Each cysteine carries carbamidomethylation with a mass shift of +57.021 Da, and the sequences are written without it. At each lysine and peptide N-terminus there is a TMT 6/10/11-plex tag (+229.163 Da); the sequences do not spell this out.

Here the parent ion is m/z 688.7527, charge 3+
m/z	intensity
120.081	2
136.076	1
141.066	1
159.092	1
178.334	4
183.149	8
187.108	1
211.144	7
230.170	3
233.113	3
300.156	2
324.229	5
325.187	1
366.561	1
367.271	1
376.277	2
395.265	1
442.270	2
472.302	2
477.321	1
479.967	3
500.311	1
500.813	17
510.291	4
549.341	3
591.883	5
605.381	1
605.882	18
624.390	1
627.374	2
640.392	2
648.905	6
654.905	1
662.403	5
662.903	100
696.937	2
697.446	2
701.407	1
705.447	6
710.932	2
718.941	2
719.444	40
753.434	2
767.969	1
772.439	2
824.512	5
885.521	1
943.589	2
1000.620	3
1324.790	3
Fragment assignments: y2 +DV = 233.113 | y6 = 627.374 | b5 = 943.589 | b5^2 = 472.302 | b6 +G = 1000.620 | b6^2 = 500.813 | b7^2 +P = 549.341 | b8^2 +L = 605.882 | b9 +N = 1324.790 | b9^2 = 662.903 | b10^2 +I = 719.444 | b11^2 +P = 767.969 | b12^2 +L = 824.512 | b10-NH3^2 = 710.932 | internal PL-CO = 183.149 | internal PL = 211.144 | internal LAD = 300.156 | internal IPL = 324.229 | internal PLN = 325.187 | internal PLLA = 395.265 | internal PLLAD = 510.291 | whole tag = 230.170
Sequence: KEGGLGPLNIPLLADV [0.99]
Chemical formula: C89[13C]8H164N20[15N]2O26
Precursor mass error: -1.6 ppm
Explained intensity: 79%
Source protein: Peroxiredoxin-2 (PRDX2, P32119)
Organism: Homo sapiens
Termini: one end was not made by the enzyme
Order taken from the database: K1-L5, L13-A14, D15-V16

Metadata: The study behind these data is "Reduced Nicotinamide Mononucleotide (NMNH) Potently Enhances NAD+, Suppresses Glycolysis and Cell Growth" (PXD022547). The biological source of the sample is Homo sapiens. Conditions of this sample: material: cultured cells. The peptides result from digestion with trypsin. Spectra from Orbitrap Fusion Lumos, fragmentation method HCD.